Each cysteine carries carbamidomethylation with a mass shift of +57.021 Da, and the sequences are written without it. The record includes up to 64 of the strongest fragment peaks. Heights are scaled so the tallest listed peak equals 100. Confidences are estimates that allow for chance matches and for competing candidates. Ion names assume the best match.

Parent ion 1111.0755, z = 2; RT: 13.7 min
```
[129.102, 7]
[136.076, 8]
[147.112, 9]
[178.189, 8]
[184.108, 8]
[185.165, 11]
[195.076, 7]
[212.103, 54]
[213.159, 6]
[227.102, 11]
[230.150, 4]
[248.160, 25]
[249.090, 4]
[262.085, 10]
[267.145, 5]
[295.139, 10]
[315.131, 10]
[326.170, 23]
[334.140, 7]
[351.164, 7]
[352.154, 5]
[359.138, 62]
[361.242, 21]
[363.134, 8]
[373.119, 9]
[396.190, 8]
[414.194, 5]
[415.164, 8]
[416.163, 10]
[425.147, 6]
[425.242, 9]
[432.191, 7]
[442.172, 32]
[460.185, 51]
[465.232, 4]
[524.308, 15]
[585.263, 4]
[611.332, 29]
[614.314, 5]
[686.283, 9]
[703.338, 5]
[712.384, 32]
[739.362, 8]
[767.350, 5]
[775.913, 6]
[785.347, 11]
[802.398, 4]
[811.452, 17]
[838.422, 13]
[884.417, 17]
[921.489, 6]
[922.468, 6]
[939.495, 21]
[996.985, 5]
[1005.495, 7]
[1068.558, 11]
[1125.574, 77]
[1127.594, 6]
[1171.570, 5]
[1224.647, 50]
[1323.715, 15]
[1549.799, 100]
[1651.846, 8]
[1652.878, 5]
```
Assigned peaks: y1-H2O (129.102), immonium Y (136.076), y1 (147.112), internal PN-CO (184.108), a2 (185.165), internal PN (212.103), b2 (213.159), internal PE (227.102), y2-H2O (230.150), y2 (248.160), internal M[Oxidation]T (249.090), internal NM[Oxidation] (262.085), internal GEQ (315.131), internal PEV (326.170), internal PNM[Oxidation] (359.138), y3 (361.242), internal NM[Oxidation]T (363.134), internal VGEQ (414.194), internal PNM[Oxidation]T (460.185), internal TSYL (465.232), y4 (524.308), y5 (611.332), internal PNM[Oxidation]TPE (686.283), y6 (712.384), y7 (811.452), y8-H2O (921.489), y9 (1068.558), y10 (1125.574), y11 (1224.647), y12 (1323.715), y14 (1549.799)
Peptide call: LVPNM[Oxidation]TPEVVGEQVTSYLTK (high)
PTMs: oxidation on M5 | Precursor mass error: +0.7 ppm | Intensity explained: 72% | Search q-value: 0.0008 | Observed mass: 2220.136 Da

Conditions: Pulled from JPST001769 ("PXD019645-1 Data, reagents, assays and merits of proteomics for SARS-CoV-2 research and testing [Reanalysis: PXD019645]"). The digest was prepared with trypsin. Instrument used: Orbitrap Fusion Lumos.